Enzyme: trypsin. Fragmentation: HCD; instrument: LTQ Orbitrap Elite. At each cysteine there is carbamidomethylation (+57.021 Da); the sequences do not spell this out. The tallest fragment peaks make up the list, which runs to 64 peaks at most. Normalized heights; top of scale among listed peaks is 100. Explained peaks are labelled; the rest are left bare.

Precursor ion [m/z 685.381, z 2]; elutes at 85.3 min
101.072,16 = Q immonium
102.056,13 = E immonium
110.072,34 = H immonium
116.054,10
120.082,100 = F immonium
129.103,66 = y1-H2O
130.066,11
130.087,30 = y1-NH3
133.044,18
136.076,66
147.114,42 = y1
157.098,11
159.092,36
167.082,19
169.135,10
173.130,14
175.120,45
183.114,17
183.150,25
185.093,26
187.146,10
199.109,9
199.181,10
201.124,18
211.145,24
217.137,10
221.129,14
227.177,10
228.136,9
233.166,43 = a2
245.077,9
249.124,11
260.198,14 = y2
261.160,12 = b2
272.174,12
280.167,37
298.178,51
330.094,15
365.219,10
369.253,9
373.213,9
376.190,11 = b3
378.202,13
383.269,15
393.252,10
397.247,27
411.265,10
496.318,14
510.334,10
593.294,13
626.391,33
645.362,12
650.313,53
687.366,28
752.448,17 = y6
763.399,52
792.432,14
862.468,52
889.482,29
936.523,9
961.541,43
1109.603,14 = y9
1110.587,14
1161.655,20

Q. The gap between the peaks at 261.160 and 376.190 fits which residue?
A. Difference 115.030, in line with aspartate (D) (residue mass 115.027).

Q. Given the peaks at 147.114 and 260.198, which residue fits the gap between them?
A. Observed difference: 113.084. Matching residue: leucine or isoleucine (L/I). Residue mass: 113.084.

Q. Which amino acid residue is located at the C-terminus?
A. K, lysine.

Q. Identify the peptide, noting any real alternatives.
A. FLDEIHQNLIK, very strong

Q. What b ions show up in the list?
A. b2 and b3.